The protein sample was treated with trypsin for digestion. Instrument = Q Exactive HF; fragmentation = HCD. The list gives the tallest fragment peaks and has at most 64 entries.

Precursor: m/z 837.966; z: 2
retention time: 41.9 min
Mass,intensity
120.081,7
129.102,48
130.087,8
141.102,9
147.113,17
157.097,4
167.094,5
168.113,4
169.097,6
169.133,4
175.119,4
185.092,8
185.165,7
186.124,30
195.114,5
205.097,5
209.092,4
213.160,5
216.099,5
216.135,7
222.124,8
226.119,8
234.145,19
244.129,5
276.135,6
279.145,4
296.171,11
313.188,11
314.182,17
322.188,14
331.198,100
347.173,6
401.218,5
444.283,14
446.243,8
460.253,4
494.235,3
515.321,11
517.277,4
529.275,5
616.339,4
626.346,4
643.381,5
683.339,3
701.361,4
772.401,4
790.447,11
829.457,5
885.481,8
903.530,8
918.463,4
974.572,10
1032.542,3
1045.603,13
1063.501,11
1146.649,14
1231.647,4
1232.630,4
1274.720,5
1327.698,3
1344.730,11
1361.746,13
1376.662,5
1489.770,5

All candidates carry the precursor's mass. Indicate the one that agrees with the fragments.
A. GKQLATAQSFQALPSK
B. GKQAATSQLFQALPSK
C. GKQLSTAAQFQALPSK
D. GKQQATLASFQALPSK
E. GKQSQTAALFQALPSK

The answer is E. b and y ions that find a matching peak: 14 for A, 16 for B, 14 for C, 14 for D and 23 for E.

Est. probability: 99%
Identified fragments:
immonium F	120.081
y1-H2O	129.102
y1-NH3	130.087
y1	147.113
int PS-CO	157.097
b2-H2O	168.113
b2-NH3	169.097
int PS	185.092
b2	186.124
int QS	216.099
y2-H2O	216.135
int TAA-H2O	226.119
y2	234.145
int TAA	244.129
int FQ	276.135
b3-H2O	296.171
y3-H2O	313.188
b3	314.182
y3	331.198
int FQA	347.173
b4	401.218
y4	444.283
int ALFQ	460.253
y5	515.321
b5	529.275
y6-NH3	626.346
y6	643.381
b7	701.361
b8	772.401
y7	790.447
prec-NH3^2	829.457
b9	885.481
y8	903.530
y9	974.572
b10	1032.542
y10	1045.603
y11	1146.649
b12	1231.647
y12	1274.720
b13-NH3	1327.698
b13	1344.730
y13	1361.746